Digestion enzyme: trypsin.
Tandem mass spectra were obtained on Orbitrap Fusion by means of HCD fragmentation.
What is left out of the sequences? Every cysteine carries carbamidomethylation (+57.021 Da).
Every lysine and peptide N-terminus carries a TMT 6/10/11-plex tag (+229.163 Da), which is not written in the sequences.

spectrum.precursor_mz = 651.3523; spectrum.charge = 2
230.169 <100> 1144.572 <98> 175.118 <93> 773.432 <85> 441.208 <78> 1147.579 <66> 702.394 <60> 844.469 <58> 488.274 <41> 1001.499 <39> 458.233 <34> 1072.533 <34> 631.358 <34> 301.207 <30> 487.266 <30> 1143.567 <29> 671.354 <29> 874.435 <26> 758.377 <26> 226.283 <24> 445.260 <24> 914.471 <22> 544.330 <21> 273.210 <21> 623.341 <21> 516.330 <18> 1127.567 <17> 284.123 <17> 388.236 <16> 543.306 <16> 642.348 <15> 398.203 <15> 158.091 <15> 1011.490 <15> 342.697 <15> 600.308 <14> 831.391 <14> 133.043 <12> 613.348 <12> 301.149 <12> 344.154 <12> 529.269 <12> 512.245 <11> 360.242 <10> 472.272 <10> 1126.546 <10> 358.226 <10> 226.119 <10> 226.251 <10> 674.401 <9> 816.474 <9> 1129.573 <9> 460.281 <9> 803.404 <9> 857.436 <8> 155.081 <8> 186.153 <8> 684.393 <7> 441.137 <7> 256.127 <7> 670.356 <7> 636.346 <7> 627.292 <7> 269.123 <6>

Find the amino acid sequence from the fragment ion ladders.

Since the precursor at m/z 651.3523 has charge 2+, its neutral mass is 1300.690 Da.

y series, C-terminal end first, starting from the mass of water plus a proton (19.018):
y1 175.118: +156.100 = R
y(n) 458.233: +283.115 = possibly P + W (order not shown)
y(n) 529.269: +71.036 = A
y(n) 600.308: +71.039 = A
y(n) 758.377: +158.069 = possibly A + S, or G + T (order not shown)
y(n) 857.436: +99.059 = V
y(n) 914.471: +57.035 = G
y(n) 1001.499: +87.028 = S
MH+ exceeds the last y ion by 300.20, corresponding to A with the terminal +229.16

b series, N-terminal end first, starting from the mass of a proton (1.007):
b1 301.207: +300.200 = A with the terminal +229.16
b2 388.236: +87.029 = S
b3 445.260: +57.024 = G
b4 544.330: +99.070 = V
b5 631.358: +87.028 = S
b6 702.394: +71.036 = A
b7 773.432: +71.038 = A
b8 844.469: +71.037 = A

That gives ASGVSAAA[283.115 Da]R; these steps do not settle the rest.

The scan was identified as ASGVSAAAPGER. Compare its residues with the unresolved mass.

The gap of 283.115 is PGE, calculated 283.117.
Its calculated mass is 1300.694 Da, and the precursor gives 1300.690.

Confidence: almost certain
Explained peaks: 155.081 = int. PG | 158.091 = y1-17 | 175.118 = y1 | 226.119 = int. APG | 230.169 = tag ion | 273.210 = a1 | 284.123 = int. PGE | 301.149 = int. SAAA | 301.207 = b1 | 344.154 = y3-17 | 360.242 = a2 | 388.236 = b2 | 441.208 = y4-17 | 445.260 = b3 | 458.233 = y4 | 512.245 = y5-17 | 516.330 = a4 | 529.269 = y5 | 544.330 = b4 | 600.308 = y6 | 613.348 = b5-18 | 631.358 = b5 | 642.348 = precursor-18^2 | 674.401 = a6 | 684.393 = b6-18 | 702.394 = b6 | 758.377 = y8 | 773.432 = b7 | 816.474 = a8 | 844.469 = b8 | 857.436 = y9 | 914.471 = y10 | 1001.499 = y11